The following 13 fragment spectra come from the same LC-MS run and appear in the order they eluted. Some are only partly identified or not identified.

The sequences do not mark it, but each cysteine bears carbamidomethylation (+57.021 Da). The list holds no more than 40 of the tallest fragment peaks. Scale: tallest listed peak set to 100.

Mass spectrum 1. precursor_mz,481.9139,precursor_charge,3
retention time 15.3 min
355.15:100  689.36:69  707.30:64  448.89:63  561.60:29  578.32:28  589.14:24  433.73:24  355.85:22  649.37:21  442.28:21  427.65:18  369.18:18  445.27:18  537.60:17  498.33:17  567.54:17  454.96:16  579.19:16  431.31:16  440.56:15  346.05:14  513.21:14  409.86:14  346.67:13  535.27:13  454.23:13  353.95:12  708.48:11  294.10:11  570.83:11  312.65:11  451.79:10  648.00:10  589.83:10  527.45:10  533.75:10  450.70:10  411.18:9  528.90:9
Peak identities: y6-18 689.36, y6 707.30, y5 578.32, b9^2 433.73, b13^2 or y13-18^2 649.37, b8^2 369.18, y8^2 445.27, b5 or b10^2 498.33, y6 M+1 708.48, b7^2 312.65
Likeliest peptide: KQLGAGS[-18.0106]IEECAAK [moderate]
Observed mass: 1442.720 Da

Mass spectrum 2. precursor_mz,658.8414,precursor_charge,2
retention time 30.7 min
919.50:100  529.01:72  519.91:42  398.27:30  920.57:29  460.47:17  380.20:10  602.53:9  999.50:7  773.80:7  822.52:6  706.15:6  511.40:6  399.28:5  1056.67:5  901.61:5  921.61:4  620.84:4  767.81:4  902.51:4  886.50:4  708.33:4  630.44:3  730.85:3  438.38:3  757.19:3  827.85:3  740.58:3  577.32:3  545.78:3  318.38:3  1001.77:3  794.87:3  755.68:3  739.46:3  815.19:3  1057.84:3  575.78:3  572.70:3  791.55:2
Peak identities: y8 919.50, y9^2 529.01, b3 398.27, y8 M+1 920.57, y8^2 460.47, b3-18 380.20, y10^2 602.53, b8 999.50, y7 822.52, b3 M+1 399.28, y9 1056.67, b7 886.50, y6 708.33, y9 M+1 1057.84
Likeliest peptide: LFHPNYNINGK [very high]
Calculated monoisotopic mass: 1315.6673 Da
Cleavages seen: 7 of 10
Observed mass: 1315.668 Da

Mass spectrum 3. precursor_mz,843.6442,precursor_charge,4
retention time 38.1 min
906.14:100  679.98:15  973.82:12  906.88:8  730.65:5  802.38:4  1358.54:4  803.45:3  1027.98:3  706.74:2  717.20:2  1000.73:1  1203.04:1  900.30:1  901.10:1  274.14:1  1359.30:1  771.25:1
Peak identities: no ion series assigned
Likeliest peptide: no reliable match
Observed mass: 3370.548 Da

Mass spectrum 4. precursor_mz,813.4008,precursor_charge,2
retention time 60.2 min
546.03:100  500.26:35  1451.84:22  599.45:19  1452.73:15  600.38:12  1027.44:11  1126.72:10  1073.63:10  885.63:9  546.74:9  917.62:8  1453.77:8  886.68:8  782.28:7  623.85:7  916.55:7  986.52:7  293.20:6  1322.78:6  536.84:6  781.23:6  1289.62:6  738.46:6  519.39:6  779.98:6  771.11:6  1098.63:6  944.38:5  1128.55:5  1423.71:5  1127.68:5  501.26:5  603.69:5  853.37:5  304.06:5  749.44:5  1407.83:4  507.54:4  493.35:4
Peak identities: y9^2 546.03, y4 500.26, b12 1451.84, y5 599.45, b12 M+1 1452.73, b8 1027.44, b9 1126.72, y9-17 1073.63, y7-17 885.63, y8-17 986.52, b11 1322.78, y11-17 1289.62, y6-17 738.46, b4-17 519.39, a9 1098.63, a12 1423.71, b9 M+1 1127.68, y4 M+1 501.26, b7-18 853.37
Likeliest peptide: [+27.9949]-QYTDSTFRVPVER [high]
Calculated monoisotopic mass: 1624.7845 Da
Cleavages seen: 5 of 12
Observed mass: 1624.787 Da

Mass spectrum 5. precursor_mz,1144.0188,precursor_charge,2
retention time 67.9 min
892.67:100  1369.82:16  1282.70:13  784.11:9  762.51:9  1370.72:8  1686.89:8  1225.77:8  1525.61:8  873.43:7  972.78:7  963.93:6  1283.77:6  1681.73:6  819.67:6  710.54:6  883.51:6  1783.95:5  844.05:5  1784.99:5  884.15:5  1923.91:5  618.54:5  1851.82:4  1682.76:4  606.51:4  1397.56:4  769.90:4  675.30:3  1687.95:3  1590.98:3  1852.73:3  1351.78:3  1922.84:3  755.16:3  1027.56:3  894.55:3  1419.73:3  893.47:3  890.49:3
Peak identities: no ion series assigned
Likeliest peptide: unidentified
Observed mass: 2286.023 Da

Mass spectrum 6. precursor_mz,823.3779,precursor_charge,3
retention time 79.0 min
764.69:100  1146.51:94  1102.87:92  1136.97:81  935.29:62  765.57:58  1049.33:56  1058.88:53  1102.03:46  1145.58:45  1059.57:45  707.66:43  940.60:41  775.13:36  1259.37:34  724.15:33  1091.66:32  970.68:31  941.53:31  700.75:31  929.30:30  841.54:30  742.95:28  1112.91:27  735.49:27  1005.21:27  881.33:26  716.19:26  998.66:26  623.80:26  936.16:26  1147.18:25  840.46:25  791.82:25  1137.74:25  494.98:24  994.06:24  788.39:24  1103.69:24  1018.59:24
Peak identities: b15^2 764.69, b18^2 935.29, b20^2 1058.88, b21^2 1102.03, b22^2 1145.58, b14^2 707.66, b8 841.54, b18^3 623.80
Likeliest peptide: DHSHGPPLPQGPPPLLPMSCSSC [moderate]
Observed mass: 2467.112 Da

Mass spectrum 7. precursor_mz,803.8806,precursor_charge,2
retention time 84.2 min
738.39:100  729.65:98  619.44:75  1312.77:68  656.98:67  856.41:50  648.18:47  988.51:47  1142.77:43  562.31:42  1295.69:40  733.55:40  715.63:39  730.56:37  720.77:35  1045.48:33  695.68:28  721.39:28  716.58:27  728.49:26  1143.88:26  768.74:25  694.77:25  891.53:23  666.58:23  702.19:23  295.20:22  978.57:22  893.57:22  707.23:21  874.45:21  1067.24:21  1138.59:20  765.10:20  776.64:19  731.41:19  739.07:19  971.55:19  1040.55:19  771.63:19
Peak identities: y6 619.44, b14 1312.77, b9-18 856.41, b10 988.51, b12 1142.77, y5 562.31, b14-17 1295.69, y7 733.55, b11 1045.48, b12 M+1 1143.88, y9 891.53, y2 295.20, b9 874.45, y11 1138.59, b10-17 971.55
Likeliest peptide: SLGPNSCSANGPGLYL [high]
Calculated monoisotopic mass: 1605.7457 Da
Cleavages seen: 7 of 15
Observed mass: 1605.747 Da

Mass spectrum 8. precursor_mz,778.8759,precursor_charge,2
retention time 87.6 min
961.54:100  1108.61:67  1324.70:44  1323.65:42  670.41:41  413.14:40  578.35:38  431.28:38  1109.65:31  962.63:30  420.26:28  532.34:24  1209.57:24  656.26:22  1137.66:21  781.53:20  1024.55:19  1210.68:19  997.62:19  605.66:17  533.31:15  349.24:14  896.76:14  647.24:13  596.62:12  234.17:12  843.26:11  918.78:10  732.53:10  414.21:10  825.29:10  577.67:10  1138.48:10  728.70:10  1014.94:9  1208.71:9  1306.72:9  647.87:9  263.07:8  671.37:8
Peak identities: y8 961.54, y9 1108.61, b11 1323.65, y6 670.41, b5-18 578.35, b4-18 431.28, y9 M+1 1109.65, y8 M+1 962.63, y4 420.26, y10 1209.57, b9 1137.66, y7-17 781.53, b8 1024.55, y10 M+1 1210.68, y10^2 605.66, y5 533.31, y3 349.24, y2 234.17, b9 M+1 1138.48, b10 1208.71, b11-17 1306.72, y6 M+1 671.37
Likeliest peptide: [+27.9949]-FATTFYQHLADSK [high]
Calculated monoisotopic mass: 1555.7307 Da
Cleavages seen: 8 of 12
Observed mass: 1555.737 Da

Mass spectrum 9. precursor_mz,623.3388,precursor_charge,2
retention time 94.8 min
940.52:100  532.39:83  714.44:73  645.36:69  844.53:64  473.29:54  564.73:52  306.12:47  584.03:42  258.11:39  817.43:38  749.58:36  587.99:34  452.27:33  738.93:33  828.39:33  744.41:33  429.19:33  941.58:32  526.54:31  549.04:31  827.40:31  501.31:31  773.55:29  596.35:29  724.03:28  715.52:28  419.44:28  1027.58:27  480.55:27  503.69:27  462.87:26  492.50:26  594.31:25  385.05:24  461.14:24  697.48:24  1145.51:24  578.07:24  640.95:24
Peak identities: b9 940.52, y5 532.39, b7 714.44, y6 645.36, y8 844.53, b5 473.29, y3 306.12, b9 M+1 941.58, b8 827.40, y7 773.55, b7 M+1 715.52, y4 419.44, b10 1027.58, b4-17 385.05, b7-17 697.48
Likeliest peptide: ADSQAQLLLSTV [very high]
Calculated monoisotopic mass: 1244.6612 Da
Cleavages seen: 7 of 11
Observed mass: 1244.663 Da

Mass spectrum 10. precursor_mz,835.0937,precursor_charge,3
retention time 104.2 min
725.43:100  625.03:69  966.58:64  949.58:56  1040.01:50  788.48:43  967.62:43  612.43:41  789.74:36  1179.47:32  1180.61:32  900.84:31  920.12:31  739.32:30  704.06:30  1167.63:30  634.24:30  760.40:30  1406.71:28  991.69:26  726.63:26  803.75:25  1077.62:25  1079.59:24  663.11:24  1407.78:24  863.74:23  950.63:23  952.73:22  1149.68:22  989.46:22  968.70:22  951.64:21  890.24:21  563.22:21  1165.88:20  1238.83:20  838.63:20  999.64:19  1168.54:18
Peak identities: y6 725.43, b10-18^2 625.03, y8 966.58, y18^2 1040.01, b6 788.48, y8 M+1 967.62, y5 612.43, b20^2 1179.47, y19^3 739.32, b12-18^2 704.06, b9 1167.63, b10^2 634.24, b13-18^2 or a6 760.40, b12-18 1406.71, y6 M+1 726.63, y9 1079.59, b12-18 M+1 1407.78, b9-18 1149.68, y17^2 989.46, b15^2 890.24, y7 838.63, b9 M+1 1168.54
Likeliest peptide: [+27.9949]-LFHTNFYDTVGTIQLINDHVK [moderate]
Observed mass: 2502.259 Da

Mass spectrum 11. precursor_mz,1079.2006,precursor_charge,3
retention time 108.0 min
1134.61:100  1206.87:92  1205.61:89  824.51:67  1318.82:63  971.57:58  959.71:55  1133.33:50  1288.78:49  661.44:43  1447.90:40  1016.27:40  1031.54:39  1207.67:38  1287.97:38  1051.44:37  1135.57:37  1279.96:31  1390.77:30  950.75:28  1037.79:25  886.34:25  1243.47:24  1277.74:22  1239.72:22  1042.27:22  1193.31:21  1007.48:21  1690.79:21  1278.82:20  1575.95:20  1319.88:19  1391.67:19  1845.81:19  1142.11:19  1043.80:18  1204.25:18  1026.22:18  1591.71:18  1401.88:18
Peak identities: y8 1134.61, b21^2 1206.87, y9 1205.61, y6 824.51, y10 1318.82, y7 971.57, b17^2 959.71, b20^2 1133.33, y5 661.44, y11 or b13 1447.90, b18^2 1016.27, b9-18 1031.54, b22^2 1287.97, b19^2 1051.44, y8 M+1 1135.57, b12 1390.77, b17-18^2 950.75, b11 1277.74, b18-18^2 or b18-17^2 1007.48, b11 M+1 1278.82, y12 1575.95, y10 M+1 1319.88, b12 M+1 1391.67
Likeliest peptide: EGIHAQQK[+27.9949]EPMIGVNQELAYFYPELFR [very low]
Observed mass: 3234.580 Da

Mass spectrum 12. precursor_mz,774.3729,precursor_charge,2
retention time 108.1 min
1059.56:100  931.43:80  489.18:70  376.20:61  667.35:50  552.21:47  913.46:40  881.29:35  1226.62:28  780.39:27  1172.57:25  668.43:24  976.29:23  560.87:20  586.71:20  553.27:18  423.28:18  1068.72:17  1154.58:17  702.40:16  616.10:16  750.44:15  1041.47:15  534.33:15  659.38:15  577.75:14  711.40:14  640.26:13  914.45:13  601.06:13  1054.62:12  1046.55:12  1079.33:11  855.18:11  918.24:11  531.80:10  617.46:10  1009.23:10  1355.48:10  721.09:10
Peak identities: y8 1059.56, y7 931.43, b4 489.18, b3 376.20, y5 667.35, y4 552.21, b7 881.29, b10 1226.62, b6 780.39, y9 1172.57, y9^2 586.71, y4 M+1 553.27, y3 423.28, y9-18 1154.58, y6-18 750.44, y8-18 1041.47, y4-18 534.33, y9-18^2 577.75, b5 617.46
Likeliest peptide: [+27.9949]-ALYLQYTDETFR [high]
Calculated monoisotopic mass: 1546.7304 Da
Cleavages seen: 8 of 11
Observed mass: 1546.731 Da

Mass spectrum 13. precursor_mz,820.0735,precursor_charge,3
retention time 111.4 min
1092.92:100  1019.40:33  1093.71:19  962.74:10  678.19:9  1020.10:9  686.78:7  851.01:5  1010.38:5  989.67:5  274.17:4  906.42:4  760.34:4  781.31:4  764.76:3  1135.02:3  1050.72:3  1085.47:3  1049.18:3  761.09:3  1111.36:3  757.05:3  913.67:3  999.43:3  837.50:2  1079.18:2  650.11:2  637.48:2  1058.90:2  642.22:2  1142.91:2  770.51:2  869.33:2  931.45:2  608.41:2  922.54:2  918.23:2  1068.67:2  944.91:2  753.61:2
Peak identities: b20^2 1092.92, b19^2 1019.40, b18^2 962.74, b13-18^2 or b13-17^2 678.19, b13^2 686.78, y3 274.17, b14^2 760.34, y10 1085.47, b12^2 637.48
Likeliest peptide: KGHIYQGSEADSVFSGFLIFPSA with an M+1 precursor [high]
Calculated monoisotopic mass: 2456.2012 Da
Cleavages seen: 6 of 22
Observed mass: 2457.199 Da (M+1 peak)

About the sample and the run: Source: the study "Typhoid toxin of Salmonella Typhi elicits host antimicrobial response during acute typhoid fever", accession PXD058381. Species sampled: Homo sapiens. Conditions of this sample: material: blood plasma, immunodepleted of 14 abundant proteins. Peptides were produced with trypsin as the protease. The measurements used LTQ Orbitrap Elite as the mass spectrometer and CID for fragmentation. Expect fragment mass errors of up to 0.5 m/z.